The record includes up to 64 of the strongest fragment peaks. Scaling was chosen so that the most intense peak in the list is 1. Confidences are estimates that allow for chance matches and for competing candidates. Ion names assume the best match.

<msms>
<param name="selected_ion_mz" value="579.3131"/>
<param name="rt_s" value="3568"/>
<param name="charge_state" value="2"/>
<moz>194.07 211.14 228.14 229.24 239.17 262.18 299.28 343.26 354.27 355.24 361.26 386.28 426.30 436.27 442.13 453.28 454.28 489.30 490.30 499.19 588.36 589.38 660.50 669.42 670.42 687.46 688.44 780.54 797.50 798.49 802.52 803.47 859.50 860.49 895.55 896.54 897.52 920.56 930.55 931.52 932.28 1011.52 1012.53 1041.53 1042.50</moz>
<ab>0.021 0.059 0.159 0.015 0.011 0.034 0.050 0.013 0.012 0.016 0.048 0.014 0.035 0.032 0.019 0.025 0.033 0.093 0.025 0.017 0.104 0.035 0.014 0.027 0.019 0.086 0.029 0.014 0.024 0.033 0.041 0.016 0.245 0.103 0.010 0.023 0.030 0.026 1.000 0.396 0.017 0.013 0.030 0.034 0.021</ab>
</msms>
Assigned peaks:
211.14: b(2)-NH3
228.14: b(2)
262.18: y(2)
299.28: b(3)
361.26: y(3)
453.28: b(5)-H2O
454.28: b(5)-NH3
489.30: y(4)
490.30: y(4) isotope
588.36: y(5)
589.38: y(5) isotope
687.46: y(6)
688.44: y(6) isotope
797.50: b(8)
802.52: y(7)
803.47: y(7) isotope
859.50: y(8)
860.49: y(8) isotope
896.54: b(9)
930.55: y(9)
931.52: y(9) isotope
1011.52: b(10)
1041.53: y(10)-NH3
1042.50: y(10)-NH3 isotope
Assignment: VQAGDVVQVDK [0.99]
Modifications: none
Precursor mass error: +2.5 ppm
Cleavages seen: 9 of 10
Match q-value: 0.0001
From protein: Large ribosomal subunit protein bL21 (rplU, Q6MGS3)
Position in protein: 14-24
Precursor neutral mass: 1156.612 Da
Order taken from the database: V1-Q2

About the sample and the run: The sample: organism: Bdellovibrio bacteriovorus; material: cells; extract: sucrose gradient top fraction (soluble cytosolic proteins); method: LTQ Orbitrap Velos, CID, 120 min stepped gradient. Digestion of the proteins employed trypsin. Fragmented by CID. Fragment m/z values are accurate only to about 0.5.